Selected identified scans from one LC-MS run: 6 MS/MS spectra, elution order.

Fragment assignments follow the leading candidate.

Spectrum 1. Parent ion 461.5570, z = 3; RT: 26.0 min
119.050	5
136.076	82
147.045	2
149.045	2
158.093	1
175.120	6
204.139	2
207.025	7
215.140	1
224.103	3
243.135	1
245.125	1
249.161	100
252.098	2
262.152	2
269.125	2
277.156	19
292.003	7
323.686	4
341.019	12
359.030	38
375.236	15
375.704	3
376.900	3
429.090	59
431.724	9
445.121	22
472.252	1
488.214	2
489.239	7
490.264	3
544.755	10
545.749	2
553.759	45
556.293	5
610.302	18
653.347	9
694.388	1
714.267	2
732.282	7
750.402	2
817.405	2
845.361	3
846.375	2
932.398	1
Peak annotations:
175.12: y1 +R
262.15: y2 +S
375.24: y3 +L
490.26: y4 +N[+0.9840]
323.69: y5²⁺ +R
431.72: y7²⁺ +TD
489.24: y8²⁺ +D
553.76: y9²⁺ +E
610.30: y10²⁺ +L
277.16: b2 +YL
158.09: y1-NH3
245.13: y2-NH3
472.25: y4-H2O
544.76: y9-H2O²⁺
249.16: a2
215.14: int. LE-CO
243.14: int. LE
488.21: int. DTDR
136.08: Y immonium
Best match: YLEDTDRN[+0.9840]LSR 99%
Precursor error: +1.3 ppm
Species: Homo sapiens
Residues whose order the peaks leave open: T5-D6

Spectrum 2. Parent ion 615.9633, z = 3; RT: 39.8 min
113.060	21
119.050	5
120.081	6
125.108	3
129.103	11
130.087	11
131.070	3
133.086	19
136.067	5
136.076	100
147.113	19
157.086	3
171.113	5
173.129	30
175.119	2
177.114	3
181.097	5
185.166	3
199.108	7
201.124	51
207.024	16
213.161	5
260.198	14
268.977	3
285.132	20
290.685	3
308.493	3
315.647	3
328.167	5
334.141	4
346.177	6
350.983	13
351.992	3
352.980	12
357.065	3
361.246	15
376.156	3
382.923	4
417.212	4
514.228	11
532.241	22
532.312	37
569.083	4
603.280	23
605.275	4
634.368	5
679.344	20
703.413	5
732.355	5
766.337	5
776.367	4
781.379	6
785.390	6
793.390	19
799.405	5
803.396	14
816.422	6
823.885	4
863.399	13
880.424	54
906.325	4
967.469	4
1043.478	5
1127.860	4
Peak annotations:
147.11: y1 +K
260.20: y2 +L
361.25: y3 +T
532.31: y5 +GN
679.34: y6 +M[+15.9949]
793.39: y7 +N
880.42: y8 +S
1043.48: y9 +Y
201.12: b2 +IS
732.36: b7
803.40: b8 +A
129.10: y1-H2O
130.09: y1-NH3
776.37: y7-NH3
816.42: y8-CH4SO
863.40: y8-NH3
766.34: y14-NH3²⁺
785.39: b8-H2O
173.13: a2
171.11: int. PT-CO
181.10: int. PT-H2O
199.11: int. PT
328.17: int. PTF-H2O
334.14: int. FAD
346.18: int. PTF
417.21: int. PTFA
532.24: int. PTFAD
603.28: int. PTFADA
120.08: F immonium
136.08: Y immonium
Best match: ISPTFADAYSNM[+15.9949]GNTLK 99%
Precursor error: +3.6 ppm
Species: Homo sapiens
Residues whose order the peaks leave open: I1-S2, P3-D7, G13-N14

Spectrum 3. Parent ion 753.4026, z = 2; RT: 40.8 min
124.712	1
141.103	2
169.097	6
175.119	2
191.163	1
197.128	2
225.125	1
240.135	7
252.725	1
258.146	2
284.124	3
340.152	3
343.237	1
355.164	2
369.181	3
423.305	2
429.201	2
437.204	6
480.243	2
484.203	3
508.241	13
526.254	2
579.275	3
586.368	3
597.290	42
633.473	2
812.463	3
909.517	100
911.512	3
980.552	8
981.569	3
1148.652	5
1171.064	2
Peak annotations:
175.12: y1 +R
586.37: y5
812.46: y7 +PE
909.52: y8 +P
980.55: y9 +A
1148.65: y11 +PA
526.25: b5
597.29: b6 +A
225.13: b2-H2O
340.15: b3-H2O
437.20: b4-H2O
508.24: b5-H2O
579.28: b6-H2O
141.10: int. PA-CO
169.10: int. PA
240.14: int. PAA
284.12: int. DPA
355.16: int. DPAA
Best match: ELDPAAPPEGQLLR 90%
Precursor error: +1.4 ppm
Species: Homo sapiens
Residues whose order the peaks leave open: E1-D3, P4-A5, P8-E9, G10-L13

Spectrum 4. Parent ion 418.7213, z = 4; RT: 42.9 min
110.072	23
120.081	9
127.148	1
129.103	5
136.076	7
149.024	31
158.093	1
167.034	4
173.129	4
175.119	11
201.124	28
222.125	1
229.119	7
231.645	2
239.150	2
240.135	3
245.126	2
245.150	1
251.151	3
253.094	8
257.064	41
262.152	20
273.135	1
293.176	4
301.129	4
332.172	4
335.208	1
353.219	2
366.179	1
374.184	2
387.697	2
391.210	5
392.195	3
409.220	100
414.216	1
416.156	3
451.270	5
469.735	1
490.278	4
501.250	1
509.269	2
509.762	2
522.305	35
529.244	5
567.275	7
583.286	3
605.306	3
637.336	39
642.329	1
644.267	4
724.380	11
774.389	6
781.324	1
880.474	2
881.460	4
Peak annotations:
175.12: y1 +R
262.15: y2 +S
409.22: y3 +F
522.31: y4 +I
637.34: y5 +D
774.39: y6 +H
387.70: y6²⁺
583.29: y9²⁺ +DLY
158.09: y1-NH3
245.13: y2-NH3
391.21: y3-H2O
392.20: y3-NH3
239.15: b2-H2O
240.14: b2-NH3
353.22: b3-NH3
490.28: b4-NH3
245.15: b4-H2O²⁺
605.31: b5-NH3
880.47: b7-H2O
881.46: b7-NH3
509.27: b8-H2O²⁺
509.76: b8-NH3²⁺
567.28: b9-NH3²⁺
414.22: prec-H2O⁴⁺
201.12: int. DL-CO
229.12: int. DL
251.15: int. LH
253.09: int. HD
273.14: int. YH-CO
301.13: int. YH
366.18: int. LHD
416.16: int. YHD
529.24: int. HDLY
110.07: H immonium
120.08: F immonium
136.08: Y immonium
Best match: QKLHDLYHDIFSR 99%
Precursor error: +1.9 ppm
Species: Homo sapiens
Residues whose order the peaks leave open: Q1-H4, D5-Y7

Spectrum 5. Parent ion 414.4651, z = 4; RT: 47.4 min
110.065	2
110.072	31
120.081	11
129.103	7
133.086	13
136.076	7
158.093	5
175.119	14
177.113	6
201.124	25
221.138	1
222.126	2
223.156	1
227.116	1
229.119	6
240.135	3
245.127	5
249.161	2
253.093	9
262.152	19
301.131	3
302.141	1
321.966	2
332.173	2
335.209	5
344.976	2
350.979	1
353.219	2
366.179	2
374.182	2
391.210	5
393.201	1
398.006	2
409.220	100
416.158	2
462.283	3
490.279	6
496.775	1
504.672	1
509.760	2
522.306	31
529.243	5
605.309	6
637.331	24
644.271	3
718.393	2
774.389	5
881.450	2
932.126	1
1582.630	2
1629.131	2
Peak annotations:
175.12: y1 +R
262.15: y2 +S
409.22: y3 +F
522.31: y4 +I
637.33: y5 +D
774.39: y6 +H
240.14: b2 +[-17.0265]-QK
353.22: b3 +L
177.11: b3²⁺
490.28: b4 +H
605.31: b5 +D
718.39: b6 +L
881.45: b7 +Y
509.76: b8²⁺ +H
158.09: y1-NH3
245.13: y2-NH3
391.21: y3-H2O
222.13: b2-H2O
335.21: b3-H2O
462.28: a4
201.12: int. DL-CO
229.12: int. DL
253.09: int. HD
301.13: int. YH
366.18: int. LHD
416.16: int. YHD
529.24: int. HDLY
110.07: H immonium
120.08: F immonium
136.08: Y immonium
Best match: [-17.0265]-QKLHDLYHDIFSR 99%
Precursor error: +3.0 ppm
Species: Homo sapiens
Residues whose order the peaks leave open: Q1-K2

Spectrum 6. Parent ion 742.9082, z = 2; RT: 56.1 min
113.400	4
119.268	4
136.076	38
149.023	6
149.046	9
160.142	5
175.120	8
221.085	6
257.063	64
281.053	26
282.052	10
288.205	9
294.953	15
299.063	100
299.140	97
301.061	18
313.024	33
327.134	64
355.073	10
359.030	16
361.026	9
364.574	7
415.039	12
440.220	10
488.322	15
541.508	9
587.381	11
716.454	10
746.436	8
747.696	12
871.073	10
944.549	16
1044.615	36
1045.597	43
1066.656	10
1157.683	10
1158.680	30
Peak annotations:
175.12: y1 +R
288.21: y2 +I
488.32: y4 +SL
944.55: y8
1045.60: y9 +T
1158.68: y10 +L
327.13: b2 +YY
440.22: b3 +L
299.14: a2
136.08: Y immonium
Best match: YYLTDLQ[+0.9840]VSLIR 99%
Precursor error: +6.5 ppm
Species: Homo sapiens
Residues whose order the peaks leave open: D5-V8, S9-L10

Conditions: The sample was taken from Homo sapiens. The protease used was trypsin. Fragmentation type: HCD.